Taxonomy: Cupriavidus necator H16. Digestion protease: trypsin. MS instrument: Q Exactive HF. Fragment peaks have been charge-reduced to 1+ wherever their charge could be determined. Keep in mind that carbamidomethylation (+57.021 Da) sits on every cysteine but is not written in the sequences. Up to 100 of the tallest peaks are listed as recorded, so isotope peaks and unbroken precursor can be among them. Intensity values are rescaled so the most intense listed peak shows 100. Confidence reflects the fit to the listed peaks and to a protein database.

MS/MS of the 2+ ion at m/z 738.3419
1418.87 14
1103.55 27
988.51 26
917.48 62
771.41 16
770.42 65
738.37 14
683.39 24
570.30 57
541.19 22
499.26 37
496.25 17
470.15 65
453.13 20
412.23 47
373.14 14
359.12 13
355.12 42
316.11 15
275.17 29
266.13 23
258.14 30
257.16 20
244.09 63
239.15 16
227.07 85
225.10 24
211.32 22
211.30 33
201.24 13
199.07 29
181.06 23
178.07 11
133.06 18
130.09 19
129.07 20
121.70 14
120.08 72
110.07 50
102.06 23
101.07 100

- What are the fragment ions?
  275.17 y2, 412.23 y3, 499.26 y4, 570.30 y5, 683.39 y6, 770.42 y7, 917.48 y8, 988.51 y9, 1103.55 y10, 373.14 b3, 130.09 y1-NH3, 257.16 y2-H2O, 258.14 y2-NH3, 227.07 b2-H2O, 355.12 b3-H2O, 470.15 b4-H2O, 541.19 b5-H2O, 102.06 a1, 225.10 SH internal, 244.09 DQ internal, 266.13 HQ internal, 359.12 DQD internal, 101.07 imm Q, 110.07 imm H, 120.08 imm F

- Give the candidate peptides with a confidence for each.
  EDQDAFSLASHQK
Probability: 0.99